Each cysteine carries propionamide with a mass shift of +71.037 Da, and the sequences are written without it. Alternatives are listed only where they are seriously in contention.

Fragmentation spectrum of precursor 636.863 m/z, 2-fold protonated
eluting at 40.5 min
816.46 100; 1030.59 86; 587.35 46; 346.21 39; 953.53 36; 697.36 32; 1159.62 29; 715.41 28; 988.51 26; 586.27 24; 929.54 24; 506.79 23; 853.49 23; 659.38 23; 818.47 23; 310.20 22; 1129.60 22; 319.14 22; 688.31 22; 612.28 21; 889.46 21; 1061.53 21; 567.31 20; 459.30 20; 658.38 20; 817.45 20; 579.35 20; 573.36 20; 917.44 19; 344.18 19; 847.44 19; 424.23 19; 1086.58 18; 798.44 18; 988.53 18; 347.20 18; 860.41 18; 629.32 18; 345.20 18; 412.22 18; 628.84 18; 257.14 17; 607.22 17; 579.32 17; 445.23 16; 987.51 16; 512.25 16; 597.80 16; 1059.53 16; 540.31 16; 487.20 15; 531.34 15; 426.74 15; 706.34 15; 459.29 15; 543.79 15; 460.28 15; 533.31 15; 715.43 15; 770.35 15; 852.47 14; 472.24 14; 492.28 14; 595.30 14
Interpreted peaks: b3+ = 344.18; y3+ = 346.21; ETLT internal = 445.23; y4+ = 459.29; y9-H2O++ = 506.79; b5-H2O+ = 540.31; y5+ = 587.35; y6+ = 715.41; y7-H2O+ = 798.44; y7+ = 816.46; y8+ = 929.54; y9+ = 1030.59; y10+ = 1159.62
Candidate sequences:
* IETLTQQLQAK, probability 0.99
Monoisotopic mass: 1271.7085 Da
Matched intensity: 32%
Precursor neutral mass: 1271.711 Da
Cleavage: one end was not made by the enzyme

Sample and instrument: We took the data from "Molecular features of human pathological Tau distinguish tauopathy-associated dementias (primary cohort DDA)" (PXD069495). Sample organism: Homo sapiens. Sample details: material: cerebral cortex; clinical group: Alzheimer disease; extract: sarkosyl-insoluble fraction. Protein cleavage by trypsin. Acquisition was done on timsTOF Pro.